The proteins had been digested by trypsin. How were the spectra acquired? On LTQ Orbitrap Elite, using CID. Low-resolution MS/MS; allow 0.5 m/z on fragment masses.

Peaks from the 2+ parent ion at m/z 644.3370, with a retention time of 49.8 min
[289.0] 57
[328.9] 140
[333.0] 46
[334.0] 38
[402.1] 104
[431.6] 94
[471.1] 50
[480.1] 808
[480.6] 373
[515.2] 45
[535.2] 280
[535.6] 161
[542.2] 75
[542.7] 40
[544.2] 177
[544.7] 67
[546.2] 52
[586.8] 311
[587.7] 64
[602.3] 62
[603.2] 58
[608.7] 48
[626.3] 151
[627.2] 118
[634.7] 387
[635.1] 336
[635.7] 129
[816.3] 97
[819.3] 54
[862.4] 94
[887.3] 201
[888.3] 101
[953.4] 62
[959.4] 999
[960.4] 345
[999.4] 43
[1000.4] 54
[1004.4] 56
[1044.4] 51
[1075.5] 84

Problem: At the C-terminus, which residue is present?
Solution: R = arginine.

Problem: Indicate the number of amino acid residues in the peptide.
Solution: Residues: 11.

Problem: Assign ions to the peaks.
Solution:
289.0: y2
402.1: y3
515.2: y4
602.3: y5
862.4: y7
431.6: y7++
959.4: y8
480.1: y8++
544.2: y9++
608.7: y10++
328.9: b3
999.4: b9
535.2: y9-H2O++
635.1: precursor-H2O++
960.4: y8 iso1

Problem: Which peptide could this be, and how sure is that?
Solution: AEQPPYSILNR (confidence 99%)

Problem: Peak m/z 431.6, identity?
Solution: Ion y7++ is the peak at m/z 431.6: the last 7 residues (PYSILNR), charge 2+.

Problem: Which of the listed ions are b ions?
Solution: b3 and b9.

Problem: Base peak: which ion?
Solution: The m/z 959.4 peak is y8, meaning the last 8 residues (PPYSILNR), charge 1+.

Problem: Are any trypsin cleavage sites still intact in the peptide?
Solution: Zero.